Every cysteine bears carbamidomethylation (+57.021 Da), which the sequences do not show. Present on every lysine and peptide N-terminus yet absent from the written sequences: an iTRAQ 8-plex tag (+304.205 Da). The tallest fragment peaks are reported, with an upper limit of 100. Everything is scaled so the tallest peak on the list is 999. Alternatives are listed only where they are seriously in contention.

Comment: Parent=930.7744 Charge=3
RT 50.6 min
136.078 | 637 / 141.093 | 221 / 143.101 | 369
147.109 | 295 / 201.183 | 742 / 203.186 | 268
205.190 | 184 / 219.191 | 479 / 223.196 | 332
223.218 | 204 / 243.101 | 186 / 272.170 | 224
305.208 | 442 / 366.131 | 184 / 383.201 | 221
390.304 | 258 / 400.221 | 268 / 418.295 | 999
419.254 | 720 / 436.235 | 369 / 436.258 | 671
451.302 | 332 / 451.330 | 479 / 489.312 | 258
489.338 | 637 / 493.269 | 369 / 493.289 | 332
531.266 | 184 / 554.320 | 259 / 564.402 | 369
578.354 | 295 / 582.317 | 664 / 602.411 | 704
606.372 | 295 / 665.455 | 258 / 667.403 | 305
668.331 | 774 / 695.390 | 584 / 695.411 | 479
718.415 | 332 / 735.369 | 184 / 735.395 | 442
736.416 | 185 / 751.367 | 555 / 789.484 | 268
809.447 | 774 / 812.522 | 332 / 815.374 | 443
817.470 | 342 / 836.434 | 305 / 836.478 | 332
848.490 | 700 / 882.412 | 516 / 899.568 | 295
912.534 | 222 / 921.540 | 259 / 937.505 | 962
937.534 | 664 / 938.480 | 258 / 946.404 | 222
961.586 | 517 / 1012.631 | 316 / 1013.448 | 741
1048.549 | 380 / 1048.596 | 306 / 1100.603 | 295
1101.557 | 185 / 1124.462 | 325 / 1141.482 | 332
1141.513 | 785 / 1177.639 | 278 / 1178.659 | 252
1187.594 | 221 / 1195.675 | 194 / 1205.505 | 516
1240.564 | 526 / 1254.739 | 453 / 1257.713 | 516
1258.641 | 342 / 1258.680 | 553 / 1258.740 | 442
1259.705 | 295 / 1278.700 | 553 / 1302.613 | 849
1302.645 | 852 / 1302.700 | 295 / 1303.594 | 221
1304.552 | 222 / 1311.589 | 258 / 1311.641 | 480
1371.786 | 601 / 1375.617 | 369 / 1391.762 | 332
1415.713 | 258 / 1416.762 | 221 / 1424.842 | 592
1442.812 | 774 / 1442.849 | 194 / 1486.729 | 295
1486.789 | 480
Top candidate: NYINQYSDIAVQMMM[+15.9949]HMQPR
P(correct): 80%
Competing matches: NYINQYSDIAVQMM[+15.9949]MHMQPR, probability 15%
Protein's organism: Felis catus
Matched peaks for the leading candidate: y(2) 272.170, y(4) 531.266, y(5) 668.331, y(6) 815.374, y(7) 946.404, y(9) 1205.505, y(10) 1304.552, y(11) 1375.617, b(1) 419.254, b(2) 582.317, b(3) 695.411, b(4) 809.447, b(5) 937.505, b(7) 1187.594, b(8) 1302.613, b(9) 1415.713, b(10) 1486.729, y(3)-17 383.201, y(6)-64 751.367, y(7)-64 882.412, y(8)-64 1013.448, y(10)-64 1240.564, a(2) 554.320, a(3) 667.403, int(YSD) 366.131, Imm-Y 136.078

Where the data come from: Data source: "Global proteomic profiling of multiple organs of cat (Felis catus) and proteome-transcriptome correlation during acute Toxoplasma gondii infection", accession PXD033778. Derived from Felis catus. The proteins had been digested by trypsin. Recorded on TripleTOF 5600.